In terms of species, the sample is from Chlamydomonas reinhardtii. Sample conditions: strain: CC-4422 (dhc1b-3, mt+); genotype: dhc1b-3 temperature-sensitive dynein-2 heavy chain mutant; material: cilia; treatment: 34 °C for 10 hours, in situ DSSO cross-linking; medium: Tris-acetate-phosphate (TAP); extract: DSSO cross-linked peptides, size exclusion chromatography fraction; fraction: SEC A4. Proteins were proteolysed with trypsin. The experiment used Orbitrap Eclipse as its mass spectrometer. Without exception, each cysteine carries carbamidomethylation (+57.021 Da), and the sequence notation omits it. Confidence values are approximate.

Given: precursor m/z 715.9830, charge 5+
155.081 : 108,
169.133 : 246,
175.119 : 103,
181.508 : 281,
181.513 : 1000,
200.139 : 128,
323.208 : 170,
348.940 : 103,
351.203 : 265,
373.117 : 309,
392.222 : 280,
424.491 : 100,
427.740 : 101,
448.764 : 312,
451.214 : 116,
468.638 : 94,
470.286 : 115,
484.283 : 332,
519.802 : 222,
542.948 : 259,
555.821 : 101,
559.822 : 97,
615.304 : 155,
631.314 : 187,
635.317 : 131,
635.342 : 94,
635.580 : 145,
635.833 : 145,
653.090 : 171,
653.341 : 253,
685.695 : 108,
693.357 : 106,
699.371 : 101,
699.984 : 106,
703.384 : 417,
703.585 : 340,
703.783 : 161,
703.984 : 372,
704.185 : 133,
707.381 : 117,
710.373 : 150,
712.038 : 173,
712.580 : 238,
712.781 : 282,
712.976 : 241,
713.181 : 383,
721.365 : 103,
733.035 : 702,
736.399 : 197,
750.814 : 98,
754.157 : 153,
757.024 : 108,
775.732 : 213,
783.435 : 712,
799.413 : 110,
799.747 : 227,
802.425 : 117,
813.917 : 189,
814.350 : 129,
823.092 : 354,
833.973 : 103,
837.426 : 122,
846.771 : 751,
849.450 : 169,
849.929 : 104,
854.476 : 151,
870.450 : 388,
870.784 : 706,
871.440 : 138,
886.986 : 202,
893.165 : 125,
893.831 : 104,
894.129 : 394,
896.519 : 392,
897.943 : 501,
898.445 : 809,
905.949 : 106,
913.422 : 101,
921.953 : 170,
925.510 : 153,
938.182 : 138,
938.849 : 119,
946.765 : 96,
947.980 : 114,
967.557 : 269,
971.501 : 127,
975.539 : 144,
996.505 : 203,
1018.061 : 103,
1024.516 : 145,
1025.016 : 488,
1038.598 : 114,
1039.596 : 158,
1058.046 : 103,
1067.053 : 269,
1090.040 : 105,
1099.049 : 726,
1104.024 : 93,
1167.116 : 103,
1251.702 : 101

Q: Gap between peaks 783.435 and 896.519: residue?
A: The gap comes to 113.084. The residue that fits is leucine or isoleucine (L/I), residue mass 113.084.

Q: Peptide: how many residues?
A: 33 residues in total.

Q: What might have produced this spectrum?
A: IGREVLDLAAAAAKPGVTTDELDRIVHEAM[Oxidation]IER
Confidence in the match: 99%

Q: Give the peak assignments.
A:
- 175.119: y1
- 392.222: b7 2+
- 448.764: b8 2+
- 451.214: y7 2+
- 484.283: b9 2+
- 519.802: b10 2+
- 542.948: y13 3+
- 635.317: y5
- 635.342: y10 2+
- 712.580: precursor-NH3 5+
- 712.781: precursor-NH3 5+ M+1
- 712.976: precursor-NH3 5+ M+2
- 713.181: precursor-NH3 5+ M+3
- 733.035: y19 3+
- 775.732: y20 3+
- 783.435: b7
- 799.413: y21 3+
- 799.747: y21 3+ M+1
- 813.917: y13 2+
- 823.092: y22 3+
- 837.426: y7-CH4SO
- 846.771: y23 3+
- 870.450: y24 3+
- 870.784: y24 3+ M+1
- 894.129: y25 3+
- 896.519: b8
- 921.953: y15 2+
- 938.182: b27 3+
- 967.557: b9
- 975.539: b20 2+
- 1038.598: b10
- 1067.053: y19-CH4SO 2+
- 1090.040: y19-H2O 2+
- 1099.049: y19 2+
- 1251.702: b13

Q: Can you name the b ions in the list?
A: b7, b8, b9, b10, b13, b20 and b27.